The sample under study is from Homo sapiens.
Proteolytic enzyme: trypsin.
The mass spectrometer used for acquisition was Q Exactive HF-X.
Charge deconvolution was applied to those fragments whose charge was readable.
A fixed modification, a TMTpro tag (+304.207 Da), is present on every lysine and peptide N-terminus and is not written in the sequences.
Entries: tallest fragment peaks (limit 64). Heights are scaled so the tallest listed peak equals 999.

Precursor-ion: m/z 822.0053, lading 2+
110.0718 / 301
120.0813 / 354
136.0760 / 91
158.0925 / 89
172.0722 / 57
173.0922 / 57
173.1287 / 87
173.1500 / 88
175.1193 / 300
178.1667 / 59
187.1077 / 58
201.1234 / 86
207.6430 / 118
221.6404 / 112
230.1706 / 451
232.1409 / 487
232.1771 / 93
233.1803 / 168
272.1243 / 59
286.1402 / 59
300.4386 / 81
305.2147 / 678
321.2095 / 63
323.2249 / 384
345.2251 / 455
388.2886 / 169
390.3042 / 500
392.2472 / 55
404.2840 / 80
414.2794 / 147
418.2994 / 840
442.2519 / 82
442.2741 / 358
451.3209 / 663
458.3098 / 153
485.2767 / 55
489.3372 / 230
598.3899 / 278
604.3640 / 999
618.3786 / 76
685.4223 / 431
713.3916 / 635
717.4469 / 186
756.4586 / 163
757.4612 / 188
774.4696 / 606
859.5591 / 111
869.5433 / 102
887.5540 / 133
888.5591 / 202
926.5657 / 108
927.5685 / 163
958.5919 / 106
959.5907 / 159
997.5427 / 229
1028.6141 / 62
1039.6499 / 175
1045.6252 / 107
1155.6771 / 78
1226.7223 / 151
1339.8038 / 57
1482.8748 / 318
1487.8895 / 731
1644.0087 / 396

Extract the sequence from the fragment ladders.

The 2+ precursor at m/z 822.0053 corresponds to a neutral mass of 1641.996 Da.

y series, C-terminal residue first, counted from water plus a proton (19.018):
y1 451.3209: +432.3031 = K(+304.21)
y2 598.3899: +147.0690 = F
y3 685.4223: +87.0324 = S
y4 756.4586: +71.0363 = A
y5 869.5433: +113.0847 = L/I
y6 926.5657: +57.0224 = G
y7 1039.6499: +113.0842 = L/I
Last y ion to MH+: 603.35 = a gap that fits L/I + W, after taking off the terminal +304.21 (order open)

Reading the b ions from the N-terminus, with a proton (1.007) as the start:
b1 418.2994: +417.2921 = L/I with the terminal +304.21
b2 489.3372: +71.0378 = A
b3 604.3640: +115.0268 = D
b4 717.4469: +113.0829 = L/I
b5 774.4696: +57.0227 = G
b6 887.5540: +113.0844 = L/I
b7 958.5919: +71.0379 = A
b8 1045.6252: +87.0333 = S
Gap from the last b ion to MH+ - H2O: 579.37 = a gap that fits F + K(+304.21) (order open)

The matching peptide is IADLGLASFK; 1641.995 Da is its calculated mass. The ladders do not distinguish L from I.

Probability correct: 99%
Peak identities: 120.08 imm F, 286.14 DLG internal, 305.21 intact tag, 390.30 a1+, 418.30 b1+, 451.32 y1+, 489.34 b2+, 598.39 y2+, 604.36 b3+, 685.42 y3+, 717.45 b4+, 756.46 y4+, 774.47 b5+, 859.56 a6+, 869.54 y5+, 887.55 b6+, 926.57 y6+, 958.59 b7+, 1039.65 y7+, 1045.63 b8+